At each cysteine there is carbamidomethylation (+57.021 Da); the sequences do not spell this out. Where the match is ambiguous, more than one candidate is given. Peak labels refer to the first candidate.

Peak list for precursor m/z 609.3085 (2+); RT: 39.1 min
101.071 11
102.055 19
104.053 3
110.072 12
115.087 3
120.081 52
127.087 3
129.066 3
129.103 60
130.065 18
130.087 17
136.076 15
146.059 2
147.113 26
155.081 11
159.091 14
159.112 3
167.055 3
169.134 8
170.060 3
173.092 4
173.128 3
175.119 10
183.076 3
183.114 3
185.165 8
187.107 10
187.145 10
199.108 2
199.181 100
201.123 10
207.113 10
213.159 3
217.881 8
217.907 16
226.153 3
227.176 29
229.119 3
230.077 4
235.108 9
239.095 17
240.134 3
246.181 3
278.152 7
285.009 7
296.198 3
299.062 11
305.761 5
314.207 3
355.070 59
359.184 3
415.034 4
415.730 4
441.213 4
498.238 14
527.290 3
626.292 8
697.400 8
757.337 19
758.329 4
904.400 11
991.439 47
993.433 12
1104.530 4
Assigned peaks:
- 147.11: y1
- 278.15: y2
- 441.21: y3
- 498.24: y4
- 626.29: y5
- 757.34: y6
- 904.40: y7
- 991.44: y8
- 1104.53: y9
- 227.18: b2
- 314.21: b3
- 129.10: y1-18
- 130.09: y1-17
- 296.20: b3-18
- 199.18: a2
- 173.13: internal LS-28
- 183.11: internal LS-18
- 201.12: internal LS
- 207.11: internal SF-28
- 235.11: internal SF
- 101.07: imm(Q)
- 104.05: imm(M)
- 120.08: imm(F)
- 136.08: imm(Y)
Sequences that fit: {"LLSFMQGYMK": "very strong, 99%"}
Molecular formula: C56H88N12O14S2; Calculated mass: 1216.5984 Da; Mass error: +3.3 ppm; Backbone bonds with an ion: 9 of 9; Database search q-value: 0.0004; Taxon: Homo sapiens; Measured neutral mass: 1216.602 Da; Specificity: one end was not made by the enzyme; Stretches of unproven order: none

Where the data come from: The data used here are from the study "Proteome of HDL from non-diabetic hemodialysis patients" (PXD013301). Sample origin: Homo sapiens. Experimental condition: material: HDL from plasma; clinical group: hemodialysis, non-diabetic. Proteolytic enzyme: trypsin. The experiment used Q Exactive as its mass spectrometer.